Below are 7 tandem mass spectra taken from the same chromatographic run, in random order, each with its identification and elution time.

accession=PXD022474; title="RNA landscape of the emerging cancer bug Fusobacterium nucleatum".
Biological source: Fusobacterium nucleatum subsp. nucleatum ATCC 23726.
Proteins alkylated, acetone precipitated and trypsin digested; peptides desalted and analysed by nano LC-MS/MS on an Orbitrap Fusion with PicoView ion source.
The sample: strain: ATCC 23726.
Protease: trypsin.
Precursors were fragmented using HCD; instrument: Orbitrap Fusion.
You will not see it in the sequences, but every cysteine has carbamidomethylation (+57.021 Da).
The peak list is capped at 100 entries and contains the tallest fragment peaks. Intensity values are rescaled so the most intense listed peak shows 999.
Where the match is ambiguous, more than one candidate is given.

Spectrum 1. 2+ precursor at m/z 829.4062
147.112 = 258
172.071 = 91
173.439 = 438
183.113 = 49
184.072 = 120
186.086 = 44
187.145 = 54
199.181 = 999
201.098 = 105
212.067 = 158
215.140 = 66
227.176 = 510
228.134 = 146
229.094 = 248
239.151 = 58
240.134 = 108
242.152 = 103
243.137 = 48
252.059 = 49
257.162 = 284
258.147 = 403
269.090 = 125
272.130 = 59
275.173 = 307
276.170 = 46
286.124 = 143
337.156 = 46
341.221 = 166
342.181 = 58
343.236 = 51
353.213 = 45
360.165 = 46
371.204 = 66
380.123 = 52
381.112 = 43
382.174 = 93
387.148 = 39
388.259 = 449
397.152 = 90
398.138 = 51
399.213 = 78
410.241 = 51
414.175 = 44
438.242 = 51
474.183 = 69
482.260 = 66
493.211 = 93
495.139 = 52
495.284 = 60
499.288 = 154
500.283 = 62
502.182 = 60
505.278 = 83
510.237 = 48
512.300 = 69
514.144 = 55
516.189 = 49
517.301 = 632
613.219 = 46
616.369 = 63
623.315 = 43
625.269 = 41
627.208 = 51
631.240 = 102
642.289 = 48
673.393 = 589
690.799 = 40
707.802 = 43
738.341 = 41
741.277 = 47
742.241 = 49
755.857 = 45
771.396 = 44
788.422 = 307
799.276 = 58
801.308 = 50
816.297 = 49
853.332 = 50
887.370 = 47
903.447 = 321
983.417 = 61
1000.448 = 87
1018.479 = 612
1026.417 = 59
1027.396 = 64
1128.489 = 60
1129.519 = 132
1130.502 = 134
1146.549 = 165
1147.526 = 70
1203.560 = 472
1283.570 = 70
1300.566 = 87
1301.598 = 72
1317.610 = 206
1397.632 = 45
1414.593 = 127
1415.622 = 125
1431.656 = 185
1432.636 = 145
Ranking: {"ILNNGQDDDGVELQK": "99%"}
Explained peaks:
147.112: y1
275.173: y2
388.259: y3
517.301: y4
616.369: y5
673.393: y6
788.422: y7
903.447: y8
1018.479: y9
1146.549: y10
1203.560: y11
1317.610: y12
1431.656: y13
227.176: b2
341.221: b3
257.162: y2-H2O
258.147: y2-NH3
499.288: y4-H2O
500.283: y4-NH3
771.396: y7-NH3
1129.519: y10-NH3
1300.566: y12-NH3
707.802: y13-NH3 2+
438.242: b4-NH3
623.315: b6-NH3
738.341: b7-NH3
199.181: a2
172.071: int(NG)
201.098: int(NN-CO)
215.140: int(EL-CO)
228.134: int(LN)
229.094: int(NN)
242.152: int(LQ)
243.137: int(EL)
342.181: int(LNN)
414.175: int(NNGQ)
Elution time: 23.6 minutes

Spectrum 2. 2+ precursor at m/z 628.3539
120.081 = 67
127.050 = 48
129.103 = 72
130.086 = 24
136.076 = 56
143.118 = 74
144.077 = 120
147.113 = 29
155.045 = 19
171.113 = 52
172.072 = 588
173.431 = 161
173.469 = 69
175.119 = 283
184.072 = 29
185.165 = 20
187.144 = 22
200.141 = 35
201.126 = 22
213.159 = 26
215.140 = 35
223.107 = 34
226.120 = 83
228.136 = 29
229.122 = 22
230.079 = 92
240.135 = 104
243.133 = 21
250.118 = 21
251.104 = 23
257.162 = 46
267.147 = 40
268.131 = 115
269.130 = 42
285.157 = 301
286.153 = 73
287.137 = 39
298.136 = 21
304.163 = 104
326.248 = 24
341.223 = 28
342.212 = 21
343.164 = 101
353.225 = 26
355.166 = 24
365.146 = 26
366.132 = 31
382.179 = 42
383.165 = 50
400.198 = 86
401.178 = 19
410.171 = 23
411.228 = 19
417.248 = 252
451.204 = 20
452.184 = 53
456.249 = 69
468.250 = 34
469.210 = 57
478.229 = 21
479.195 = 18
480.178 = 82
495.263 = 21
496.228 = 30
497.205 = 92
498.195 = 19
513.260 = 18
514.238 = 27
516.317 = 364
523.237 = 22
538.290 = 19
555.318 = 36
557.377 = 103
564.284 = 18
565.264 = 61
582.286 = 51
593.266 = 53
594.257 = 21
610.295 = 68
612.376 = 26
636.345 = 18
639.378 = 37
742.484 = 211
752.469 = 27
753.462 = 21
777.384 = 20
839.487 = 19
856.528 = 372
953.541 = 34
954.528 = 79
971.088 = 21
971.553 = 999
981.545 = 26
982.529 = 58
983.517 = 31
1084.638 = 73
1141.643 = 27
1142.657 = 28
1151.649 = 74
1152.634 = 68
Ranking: {"NGIDNILVIER": "99%"}
Explained peaks:
175.119: y1
304.163: y2
417.248: y3
516.317: y4
742.484: y6
856.528: y7
971.553: y8
1084.638: y9
172.072: b2
285.157: b3
286.153: y2-H2O
287.137: y2-NH3
612.376: y5-NH3
953.541: y8-H2O
954.528: y8-NH3
155.045: b2-NH3
267.147: b3-H2O
268.131: b3-NH3
497.205: b5-NH3
144.077: a2
257.162: a3
143.118: int(GI-CO)
171.113: int(GI)
185.165: int(LV-CO)
200.141: int(NI-CO)
213.159: int(LV)
215.140: int(IE-CO)
228.136: int(NI)
230.079: int(DN)
243.133: int(IE)
343.164: int(IDN)
456.249: int(IDNI)
Elution time: 31.8 minutes

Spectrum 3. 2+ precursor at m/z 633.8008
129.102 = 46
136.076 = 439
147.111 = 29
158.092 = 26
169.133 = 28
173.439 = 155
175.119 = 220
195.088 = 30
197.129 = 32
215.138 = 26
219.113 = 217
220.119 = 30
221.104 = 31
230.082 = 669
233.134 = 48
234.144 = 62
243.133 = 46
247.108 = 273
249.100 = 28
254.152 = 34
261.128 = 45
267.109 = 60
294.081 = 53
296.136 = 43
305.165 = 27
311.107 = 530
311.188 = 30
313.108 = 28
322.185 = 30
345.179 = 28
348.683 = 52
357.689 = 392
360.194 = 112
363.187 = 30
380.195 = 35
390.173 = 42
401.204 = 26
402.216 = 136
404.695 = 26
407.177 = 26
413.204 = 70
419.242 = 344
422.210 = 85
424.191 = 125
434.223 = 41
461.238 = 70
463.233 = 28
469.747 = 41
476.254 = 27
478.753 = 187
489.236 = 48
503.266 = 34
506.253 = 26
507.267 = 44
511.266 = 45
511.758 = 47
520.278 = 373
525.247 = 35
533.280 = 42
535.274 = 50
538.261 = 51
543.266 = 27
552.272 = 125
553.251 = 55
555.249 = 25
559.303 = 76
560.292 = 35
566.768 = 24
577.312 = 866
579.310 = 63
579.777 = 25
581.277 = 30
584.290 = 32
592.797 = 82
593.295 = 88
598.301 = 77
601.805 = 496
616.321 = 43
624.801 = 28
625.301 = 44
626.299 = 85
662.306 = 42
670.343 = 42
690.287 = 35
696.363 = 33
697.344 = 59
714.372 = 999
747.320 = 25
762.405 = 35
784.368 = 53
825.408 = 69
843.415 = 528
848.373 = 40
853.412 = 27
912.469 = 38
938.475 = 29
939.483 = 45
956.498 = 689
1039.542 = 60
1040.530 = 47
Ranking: {"YM[Oxidation]LEHGTPFR": "99%"}
Explained peaks:
175.119: y1
322.185: y2
419.242: y3
577.312: y5
714.372: y6
357.689: y6 2+
843.415: y7
422.210: y7 2+
956.498: y8
478.753: y8 2+
552.272: y9 2+
311.107: b2
424.191: b3
747.320: b6
158.092: y1-NH3
305.165: y2-NH3
402.216: y3-NH3
503.266: y4-NH3
559.303: y5-H2O
696.363: y6-H2O
697.344: y6-NH3
348.683: y6-H2O 2+
825.408: y7-H2O
413.204: y7-H2O 2+
469.747: y8-H2O 2+
1039.542: y9-CH4SO
543.266: y9-H2O 2+
247.108: b2-CH4SO
360.194: b3-CH4SO
489.236: b4-CH4SO
626.299: b5-CH4SO
784.368: b7-CH4SO
601.805: precursor-CH4SO 2+
624.801: precursor-H2O 2+
195.088: int(HG)
215.138: int(LE-CO)
233.134: int(M[Oxidation]L-CO)
243.133: int(LE)
249.100: int(EH-H2O)
261.128: int(M[Oxidation]L)
267.109: int(EH)
296.136: int(HGT)
380.195: int(LEH)
390.173: int(M[Oxidation]LE)
136.076: immonium Y
Elution time: 23.3 minutes

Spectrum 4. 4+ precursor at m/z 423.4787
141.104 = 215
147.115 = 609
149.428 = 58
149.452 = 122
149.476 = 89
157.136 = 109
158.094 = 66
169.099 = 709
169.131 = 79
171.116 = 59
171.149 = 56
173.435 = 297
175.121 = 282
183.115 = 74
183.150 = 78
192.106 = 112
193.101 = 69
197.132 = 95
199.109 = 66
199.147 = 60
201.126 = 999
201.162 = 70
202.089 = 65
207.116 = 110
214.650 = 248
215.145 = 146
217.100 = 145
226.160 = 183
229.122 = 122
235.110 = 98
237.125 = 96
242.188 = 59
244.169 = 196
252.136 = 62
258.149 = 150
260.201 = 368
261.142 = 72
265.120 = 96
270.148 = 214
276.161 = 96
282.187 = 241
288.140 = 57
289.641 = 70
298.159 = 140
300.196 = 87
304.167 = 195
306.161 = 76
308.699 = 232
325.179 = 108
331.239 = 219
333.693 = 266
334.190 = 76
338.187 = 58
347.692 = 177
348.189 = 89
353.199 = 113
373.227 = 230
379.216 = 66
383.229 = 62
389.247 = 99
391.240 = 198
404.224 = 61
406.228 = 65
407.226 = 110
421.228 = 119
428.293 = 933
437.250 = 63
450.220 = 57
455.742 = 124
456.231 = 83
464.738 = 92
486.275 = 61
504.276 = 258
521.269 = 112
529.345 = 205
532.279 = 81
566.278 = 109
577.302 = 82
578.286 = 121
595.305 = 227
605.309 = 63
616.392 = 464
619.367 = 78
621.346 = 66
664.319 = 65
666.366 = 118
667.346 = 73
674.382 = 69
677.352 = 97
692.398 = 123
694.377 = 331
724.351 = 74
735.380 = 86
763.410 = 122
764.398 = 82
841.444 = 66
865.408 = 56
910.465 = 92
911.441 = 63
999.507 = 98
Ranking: {"KSHNAGVFSAYTPAIK": "99%"}
Explained peaks:
147.115: y1
260.201: y2
331.239: y3
428.293: y4
214.650: y4 2+
529.345: y5
353.199: b3
595.305: b6
298.159: b6 2+
694.377: b7
347.692: b7 2+
841.444: b8
421.228: b8 2+
464.738: b9 2+
999.507: b10
242.188: y2-H2O
199.109: b2-NH3
450.220: b4-NH3
289.641: b6-NH3 2+
677.352: b7-NH3
910.465: b9-H2O
911.441: b9-NH3
455.742: b9-H2O 2+
456.231: b9-NH3 2+
764.398: b15-NH3 2+
252.136: int(TPA-H2O)
270.148: int(TPA)
282.187: int(PAI)
Elution time: 24.7 minutes

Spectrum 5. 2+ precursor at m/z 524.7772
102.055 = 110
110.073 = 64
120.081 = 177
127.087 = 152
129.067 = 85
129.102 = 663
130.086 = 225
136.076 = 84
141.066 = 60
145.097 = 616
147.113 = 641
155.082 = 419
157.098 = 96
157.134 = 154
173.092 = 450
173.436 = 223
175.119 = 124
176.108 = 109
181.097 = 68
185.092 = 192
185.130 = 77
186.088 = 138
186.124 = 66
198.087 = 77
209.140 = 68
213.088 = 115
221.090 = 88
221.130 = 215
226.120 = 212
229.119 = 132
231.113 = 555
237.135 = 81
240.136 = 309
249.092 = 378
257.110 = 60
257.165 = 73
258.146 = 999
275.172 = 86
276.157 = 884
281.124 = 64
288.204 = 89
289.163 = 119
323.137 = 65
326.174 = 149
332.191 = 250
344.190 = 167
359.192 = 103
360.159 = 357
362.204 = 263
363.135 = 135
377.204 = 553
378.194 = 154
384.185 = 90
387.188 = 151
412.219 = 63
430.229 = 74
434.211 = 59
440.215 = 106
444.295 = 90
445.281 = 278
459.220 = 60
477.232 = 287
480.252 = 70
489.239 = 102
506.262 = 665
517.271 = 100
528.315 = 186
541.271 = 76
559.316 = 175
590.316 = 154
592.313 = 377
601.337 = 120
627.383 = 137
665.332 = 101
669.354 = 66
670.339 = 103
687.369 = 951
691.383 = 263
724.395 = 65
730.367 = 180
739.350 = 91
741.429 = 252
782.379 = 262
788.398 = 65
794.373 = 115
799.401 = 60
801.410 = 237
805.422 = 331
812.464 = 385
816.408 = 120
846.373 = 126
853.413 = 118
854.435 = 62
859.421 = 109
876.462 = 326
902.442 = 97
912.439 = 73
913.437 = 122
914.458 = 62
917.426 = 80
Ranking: {"ATANVM[Oxidation]LGQK": "99%"}
Explained peaks:
147.113: y1
275.172: y2
332.191: y3
445.281: y4
592.313: y5
691.383: y6
805.422: y7
876.462: y8
173.092: b2
902.442: b9
129.102: y1-H2O
130.086: y1-NH3
258.146: y2-NH3
528.315: y5-CH4SO
627.383: y6-CH4SO
741.429: y7-CH4SO
788.398: y7-NH3
812.464: y8-CH4SO
480.252: y9-H2O 2+
155.082: b2-H2O
226.120: b3-H2O
440.215: b5-NH3
145.097: a2
Elution time: 19.9 minutes

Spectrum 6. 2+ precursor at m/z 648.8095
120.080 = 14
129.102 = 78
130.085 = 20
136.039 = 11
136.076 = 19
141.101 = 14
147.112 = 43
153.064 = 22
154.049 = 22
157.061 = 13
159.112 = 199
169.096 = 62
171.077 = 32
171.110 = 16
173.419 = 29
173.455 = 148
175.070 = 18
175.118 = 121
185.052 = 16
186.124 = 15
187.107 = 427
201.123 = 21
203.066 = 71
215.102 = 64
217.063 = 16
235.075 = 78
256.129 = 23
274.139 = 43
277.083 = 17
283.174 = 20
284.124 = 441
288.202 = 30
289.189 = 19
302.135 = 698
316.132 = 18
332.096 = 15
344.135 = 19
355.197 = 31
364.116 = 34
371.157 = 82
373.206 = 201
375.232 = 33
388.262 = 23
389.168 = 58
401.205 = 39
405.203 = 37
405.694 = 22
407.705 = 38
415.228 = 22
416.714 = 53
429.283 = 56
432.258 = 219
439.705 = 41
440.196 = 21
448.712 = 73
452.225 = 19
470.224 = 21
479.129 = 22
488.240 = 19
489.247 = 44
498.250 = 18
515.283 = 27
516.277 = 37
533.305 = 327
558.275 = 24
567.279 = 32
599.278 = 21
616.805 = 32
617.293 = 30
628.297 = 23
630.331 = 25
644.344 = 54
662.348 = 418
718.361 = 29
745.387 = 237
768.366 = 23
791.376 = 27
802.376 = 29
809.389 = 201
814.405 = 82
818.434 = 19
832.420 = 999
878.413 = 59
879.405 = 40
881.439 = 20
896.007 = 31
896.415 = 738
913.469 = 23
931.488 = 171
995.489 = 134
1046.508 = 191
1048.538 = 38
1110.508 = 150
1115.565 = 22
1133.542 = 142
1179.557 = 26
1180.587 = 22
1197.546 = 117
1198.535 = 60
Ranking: {"VSDVSM[Oxidation]ETGSLR": "99%"}
Explained peaks:
175.118: y1
288.202: y2
375.232: y3
432.258: y4
533.305: y5
662.348: y6
809.389: y7
896.415: y8
448.712: y8 2+
995.489: y9
498.250: y9 2+
1110.508: y10
1197.546: y11
599.278: y11 2+
187.107: b2
302.135: b3
401.205: b4
488.240: b5
415.228: y4-NH3
516.277: y5-NH3
644.344: y6-H2O
745.387: y7-CH4SO
791.376: y7-H2O
832.420: y8-CH4SO
878.413: y8-H2O
879.405: y8-NH3
416.714: y8-CH4SO 2+
439.705: y8-H2O 2+
440.196: y8-NH3 2+
931.488: y9-CH4SO
489.247: y9-H2O 2+
1046.508: y10-CH4SO
1133.542: y11-CH4SO
567.279: y11-CH4SO 2+
169.096: b2-H2O
284.124: b3-H2O
470.224: b5-H2O
159.112: a2
274.139: a3
373.206: a4
175.070: int(SD-CO)
201.123: int(SL)
203.066: int(SD)
215.102: int(DV)
217.063: int(SM[Oxidation]-H2O)
235.075: int(SM[Oxidation])
364.116: int(SM[Oxidation]E)
389.168: int(SDVS)
Elution time: 21.1 minutes

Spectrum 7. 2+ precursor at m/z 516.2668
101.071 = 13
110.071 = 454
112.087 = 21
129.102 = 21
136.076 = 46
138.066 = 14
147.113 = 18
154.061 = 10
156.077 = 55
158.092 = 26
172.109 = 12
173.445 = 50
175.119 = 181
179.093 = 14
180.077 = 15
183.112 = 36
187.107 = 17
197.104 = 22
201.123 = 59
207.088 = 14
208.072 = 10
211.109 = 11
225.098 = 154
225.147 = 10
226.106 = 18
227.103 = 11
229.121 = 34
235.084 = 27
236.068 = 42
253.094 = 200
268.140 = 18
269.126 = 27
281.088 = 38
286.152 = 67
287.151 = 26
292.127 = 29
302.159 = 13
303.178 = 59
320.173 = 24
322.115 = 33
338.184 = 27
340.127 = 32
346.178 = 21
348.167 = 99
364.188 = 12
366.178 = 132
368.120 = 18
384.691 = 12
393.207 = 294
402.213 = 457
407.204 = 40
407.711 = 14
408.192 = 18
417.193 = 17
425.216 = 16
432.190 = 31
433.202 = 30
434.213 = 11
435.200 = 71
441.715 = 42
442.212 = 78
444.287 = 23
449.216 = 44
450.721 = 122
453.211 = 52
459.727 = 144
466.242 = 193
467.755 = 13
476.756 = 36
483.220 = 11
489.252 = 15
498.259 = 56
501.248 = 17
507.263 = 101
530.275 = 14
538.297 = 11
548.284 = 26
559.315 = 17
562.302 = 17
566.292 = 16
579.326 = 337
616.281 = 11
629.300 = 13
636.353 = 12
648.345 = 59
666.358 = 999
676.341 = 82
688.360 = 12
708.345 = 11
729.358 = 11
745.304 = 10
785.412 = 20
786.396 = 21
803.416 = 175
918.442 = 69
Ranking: {"LDHSLYQR": "99%"}
Explained peaks:
175.119: y1
303.178: y2
466.242: y3
579.326: y4
666.358: y5
803.416: y6
402.213: y6 2+
918.442: y7
459.727: y7 2+
229.121: b2
366.178: b3
453.211: b4
566.292: b5
729.358: b6
158.092: y1-NH3
286.152: y2-NH3
449.216: y3-NH3
562.302: y4-NH3
648.345: y5-H2O
785.412: y6-H2O
786.396: y6-NH3
393.207: y6-H2O 2+
450.721: y7-H2O 2+
211.109: b2-H2O
348.167: b3-H2O
435.200: b4-H2O
548.284: b5-H2O
201.123: a2
338.184: a3
425.216: a4
538.297: a5
507.263: precursor-H2O 2+
197.104: int(HS-CO)
207.088: int(HS-H2O)
225.098: int(HS)
253.094: int(DH)
292.127: int(YQ)
322.115: int(DHS-H2O)
340.127: int(DHS)
346.178: int(SLY-H2O)
364.188: int(SLY)
501.248: int(HSLY)
101.071: immonium Q
110.071: immonium H
112.087: immonium R-NH3
136.076: immonium Y
Elution time: 19.7 minutes